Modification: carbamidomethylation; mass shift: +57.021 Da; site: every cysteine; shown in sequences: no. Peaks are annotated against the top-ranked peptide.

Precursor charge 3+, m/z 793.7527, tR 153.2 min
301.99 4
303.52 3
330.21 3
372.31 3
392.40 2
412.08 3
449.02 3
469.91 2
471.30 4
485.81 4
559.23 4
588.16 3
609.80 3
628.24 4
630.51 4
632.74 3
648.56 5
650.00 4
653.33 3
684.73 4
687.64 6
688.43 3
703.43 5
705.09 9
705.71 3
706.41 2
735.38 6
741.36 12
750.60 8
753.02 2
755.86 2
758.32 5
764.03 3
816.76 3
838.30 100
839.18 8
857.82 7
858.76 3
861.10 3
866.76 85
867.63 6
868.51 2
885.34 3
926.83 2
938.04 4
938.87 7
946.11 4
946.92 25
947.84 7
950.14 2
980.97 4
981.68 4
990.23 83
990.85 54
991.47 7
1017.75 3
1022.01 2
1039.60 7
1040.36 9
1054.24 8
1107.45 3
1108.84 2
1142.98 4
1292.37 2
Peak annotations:
b3	301.99
b7	705.09
y13(2+)	741.36
y15(2+)	838.30
y16(2+)	866.76
y17(2+)	946.92
y18(2+)	990.23
y19(2+)	1039.60
Interpretation: MGLVSCGPPPELPLAEVFGRPR
Match probability: 0.90
Alternatives: none
Mods: only the fixed ones; Explained intensity: 55%; Cleavages seen: 6 of 21; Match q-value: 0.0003; Organism: Bos taurus; Stretches of unproven order: M1-L3, P10-R22

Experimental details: Biological source: Bos taurus. Sample conditions: material: brain cortex; health: healthy; treatment: adult (7-12 years). The proteins had been digested by trypsin. The spectra come from LTQ Orbitrap, and fragmentation was by CID. Fragment masses are of low resolution, good to about 0.5 m/z.